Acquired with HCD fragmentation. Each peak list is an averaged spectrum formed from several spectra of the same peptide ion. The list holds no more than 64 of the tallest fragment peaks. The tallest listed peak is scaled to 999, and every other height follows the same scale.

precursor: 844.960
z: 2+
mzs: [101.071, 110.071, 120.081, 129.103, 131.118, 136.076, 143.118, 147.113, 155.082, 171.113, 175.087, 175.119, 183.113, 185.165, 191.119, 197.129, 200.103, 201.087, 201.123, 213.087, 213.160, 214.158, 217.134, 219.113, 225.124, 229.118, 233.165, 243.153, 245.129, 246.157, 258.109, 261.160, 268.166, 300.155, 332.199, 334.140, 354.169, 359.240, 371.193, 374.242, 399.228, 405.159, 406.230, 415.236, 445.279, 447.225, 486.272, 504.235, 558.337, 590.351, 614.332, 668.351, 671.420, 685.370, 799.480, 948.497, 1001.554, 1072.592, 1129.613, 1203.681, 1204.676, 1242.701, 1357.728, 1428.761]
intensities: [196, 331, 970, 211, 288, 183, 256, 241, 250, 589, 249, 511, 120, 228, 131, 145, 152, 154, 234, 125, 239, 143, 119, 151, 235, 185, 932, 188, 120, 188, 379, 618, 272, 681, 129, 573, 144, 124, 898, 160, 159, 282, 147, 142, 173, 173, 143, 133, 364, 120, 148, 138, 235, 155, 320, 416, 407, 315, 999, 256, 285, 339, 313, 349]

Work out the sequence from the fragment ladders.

The 2+ precursor ion, m/z 844.960, has neutral mass 1687.905 Da.

y ladder from the C-terminus, baseline water + proton = 19.018:
y1 175.119: +156.101 = R
y2 246.157: +71.038 = A
y3 359.240: +113.083 = L/I
y5 558.337: +199.097 = maybe A + Q; order not shown
y6 671.420: +113.083 = L/I
y7 799.480: +128.060 = Q
y(n) 1001.554: +202.074 = maybe A + M, or C + V, or D + S; order not shown
y(n) 1072.592: +71.038 = A
y(n) 1129.613: +57.021 = G
y(n) 1242.701: +113.088 = L/I
y(n) 1357.728: +115.027 = D
y(n) 1428.761: +71.033 = A
Gap from the last y ion to MH+: 260.15 = maybe F + L/I; order not shown

Reading from the N-terminal end, the b series starts at a proton (1.007):
b2 261.160: +260.153 = maybe F + L/I; order not shown
b3 332.199: +71.039 = A
b4 447.225: +115.026 = D

Reading, N- to C-terminus: {260.153}ADLGA{202.074}QL{199.097}LAR (unresolved stretches are given as masses). I and L are not distinguished.

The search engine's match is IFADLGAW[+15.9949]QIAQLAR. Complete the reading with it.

260.153 = IF (calculated 260.152)
202.074 = W[+15.9949] (calculated 202.074)
199.097 = AQ (calculated 199.096)
Its calculated mass is 1687.905 Da, and the precursor gives 1687.905.

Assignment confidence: confident, 99%
Fragment ions: 101.071 = imm. Q | 120.081 = imm. F | 143.118 = int. LG-28 | 171.113 = int. LG | 175.119 = y1 | 191.119 = int. FA-28 | 200.103 = int. AQ | 201.123 = int. DL-28 | 219.113 = int. FA | 229.118 = int. DL | 233.165 = a2 | 243.153 = b2-18 | 246.157 = y2 | 261.160 = b2 | 300.155 = int. ADL | 332.199 = b3 | 334.140 = int. FAD | 359.240 = y3 | 447.225 = b4 | 558.337 = y5 | 671.420 = y6 | 799.480 = y7 | 1001.554 = y8 | 1072.592 = y9 | 1129.613 = y10 | 1242.701 = y11 | 1357.728 = y12 | 1428.761 = y13